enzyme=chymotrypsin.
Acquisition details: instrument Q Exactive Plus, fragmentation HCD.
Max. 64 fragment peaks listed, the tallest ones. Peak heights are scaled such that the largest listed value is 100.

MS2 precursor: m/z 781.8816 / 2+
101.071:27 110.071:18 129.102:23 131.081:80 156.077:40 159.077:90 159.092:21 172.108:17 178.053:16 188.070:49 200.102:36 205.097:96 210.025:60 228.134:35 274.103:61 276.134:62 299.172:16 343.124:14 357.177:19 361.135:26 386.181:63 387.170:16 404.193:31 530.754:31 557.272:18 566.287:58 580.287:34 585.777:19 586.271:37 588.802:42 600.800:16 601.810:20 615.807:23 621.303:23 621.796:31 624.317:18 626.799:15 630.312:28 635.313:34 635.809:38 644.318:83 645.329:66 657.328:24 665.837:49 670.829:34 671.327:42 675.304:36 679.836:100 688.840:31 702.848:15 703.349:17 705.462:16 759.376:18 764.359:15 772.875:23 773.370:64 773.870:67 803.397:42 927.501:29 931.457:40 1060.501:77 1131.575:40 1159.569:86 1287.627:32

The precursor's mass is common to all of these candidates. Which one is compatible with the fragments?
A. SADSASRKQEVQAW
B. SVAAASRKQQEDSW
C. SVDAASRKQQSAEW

Select A (SADSASRKQEVQAW). b and y ions with a match: 18 for A, 3 for B and 3 for C.

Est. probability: 0.99
Peak annotations: 101.071 immonium Q | 131.081 a2+ | 159.077 b2+ | 159.092 immonium W | 172.108 int(QA-CO) | 200.102 int(QA) | 205.097 y1+ | 228.134 int(VQ) | 274.103 b3+ | 276.134 y2+ | 299.172 int(VQA) | 343.124 b4-H2O+ | 357.177 int(QEV) | 361.135 b4+ | 386.181 y3-H2O+ | 404.193 y3+ | 530.754 b10++ | 580.287 b11++ | 635.313 b12-H2O++ | 635.809 b12-NH3++ | 644.318 b12++ | 645.329 y11++ | 670.829 b13-H2O++ | 671.327 b13-NH3++ | 675.304 b7+ | 679.836 b13++ | 702.848 y12++ | 703.349 y12++ iso1 | 772.875 p-H2O++ | 773.370 p-NH3++ | 773.870 p-NH3++ iso1 | 803.397 b8+ | 931.457 b9+ | 1060.501 b10+ | 1131.575 a11+ | 1159.569 b11+ | 1287.627 b12+